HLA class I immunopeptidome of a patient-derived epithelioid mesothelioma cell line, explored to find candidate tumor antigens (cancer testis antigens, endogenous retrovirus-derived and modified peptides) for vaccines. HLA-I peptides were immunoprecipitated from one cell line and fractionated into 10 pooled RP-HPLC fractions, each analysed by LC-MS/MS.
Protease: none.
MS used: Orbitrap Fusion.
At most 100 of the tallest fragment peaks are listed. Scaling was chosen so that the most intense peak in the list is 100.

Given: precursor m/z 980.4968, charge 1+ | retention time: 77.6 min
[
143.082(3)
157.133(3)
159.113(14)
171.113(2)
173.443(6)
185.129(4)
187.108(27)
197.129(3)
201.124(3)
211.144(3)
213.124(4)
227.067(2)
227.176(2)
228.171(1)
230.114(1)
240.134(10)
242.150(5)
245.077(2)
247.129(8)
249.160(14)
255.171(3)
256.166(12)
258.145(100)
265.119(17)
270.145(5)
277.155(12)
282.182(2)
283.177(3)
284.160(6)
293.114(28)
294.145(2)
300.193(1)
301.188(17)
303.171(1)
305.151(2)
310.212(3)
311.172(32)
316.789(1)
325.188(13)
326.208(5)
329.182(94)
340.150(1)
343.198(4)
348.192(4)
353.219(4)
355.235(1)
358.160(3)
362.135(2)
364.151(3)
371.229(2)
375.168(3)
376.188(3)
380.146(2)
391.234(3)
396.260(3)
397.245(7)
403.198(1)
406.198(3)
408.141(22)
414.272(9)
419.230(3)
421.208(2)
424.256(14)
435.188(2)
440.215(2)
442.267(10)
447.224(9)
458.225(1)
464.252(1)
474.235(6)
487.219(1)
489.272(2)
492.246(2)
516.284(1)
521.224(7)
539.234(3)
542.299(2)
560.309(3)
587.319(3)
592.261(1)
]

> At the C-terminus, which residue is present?
L/I (leucine or isoleucine).

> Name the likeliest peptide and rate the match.
SVAAIYEDL (prob. 98%)

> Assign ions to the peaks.
143.082 (int AA) | 157.133 (int AI-CO) | 159.113 (a2+) | 171.113 (int VA) | 185.129 (int AI) | 187.108 (b2+) | 227.067 (int ED-H2O) | 242.150 (int VAA) | 245.077 (int ED) | 247.129 (y2+) | 249.160 (int IY-CO) | 256.166 (int AAI) | 258.145 (b3+) | 265.119 (int YE-CO) | 277.155 (int IY) | 293.114 (int YE) | 301.188 (a4+) | 311.172 (b4-H2O+) | 329.182 (b4+) | 348.192 (int AIY) | 355.235 (int VAAI) | 358.160 (y3-H2O+) | 406.198 (int IYE) | 408.141 (int YED) | 414.272 (a5+) | 419.230 (int AAIY) | 424.256 (b5-H2O+) | 442.267 (b5+) | 521.224 (y4-H2O+) | 539.234 (y4+) | 587.319 (b6-H2O+)

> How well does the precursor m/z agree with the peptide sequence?
Calculated m/z 980.4935 implies an error of +3.4 ppm.

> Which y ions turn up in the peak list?
y2 and y4.